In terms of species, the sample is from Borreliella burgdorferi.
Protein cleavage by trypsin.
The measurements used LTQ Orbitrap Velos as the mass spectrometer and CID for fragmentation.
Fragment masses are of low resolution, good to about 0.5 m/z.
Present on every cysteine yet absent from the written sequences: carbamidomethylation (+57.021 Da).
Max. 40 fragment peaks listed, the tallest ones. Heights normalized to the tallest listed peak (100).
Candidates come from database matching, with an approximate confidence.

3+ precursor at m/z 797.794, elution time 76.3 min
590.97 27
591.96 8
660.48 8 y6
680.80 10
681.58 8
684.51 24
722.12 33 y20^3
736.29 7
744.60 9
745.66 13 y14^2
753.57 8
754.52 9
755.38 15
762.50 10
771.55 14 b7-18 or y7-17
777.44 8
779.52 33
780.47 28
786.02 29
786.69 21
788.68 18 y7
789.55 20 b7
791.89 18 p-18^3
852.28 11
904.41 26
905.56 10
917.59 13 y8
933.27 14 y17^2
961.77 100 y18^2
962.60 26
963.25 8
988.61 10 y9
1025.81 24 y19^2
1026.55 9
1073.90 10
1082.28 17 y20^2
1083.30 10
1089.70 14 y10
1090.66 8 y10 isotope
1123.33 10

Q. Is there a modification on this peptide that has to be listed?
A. None to report.

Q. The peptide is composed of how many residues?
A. Peptide length = 22 residues.

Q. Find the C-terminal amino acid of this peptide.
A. Lysine [K].

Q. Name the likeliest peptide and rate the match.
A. EVLKGYVLEGTLTAEKTTLVVK [secure]

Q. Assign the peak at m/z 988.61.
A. m/z 988.61, ion y9, the last 9 residues (AEKTTLVVK), charge 1+.

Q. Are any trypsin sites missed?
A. Uncut after K4 and K16; total 2.

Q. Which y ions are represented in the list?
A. y6, y7, y8, y9, y10, y14, y17, y18, y19 and y20.

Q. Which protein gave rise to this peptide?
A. Outer surface protein A (ospA, P0CL66), residues 160 to 181.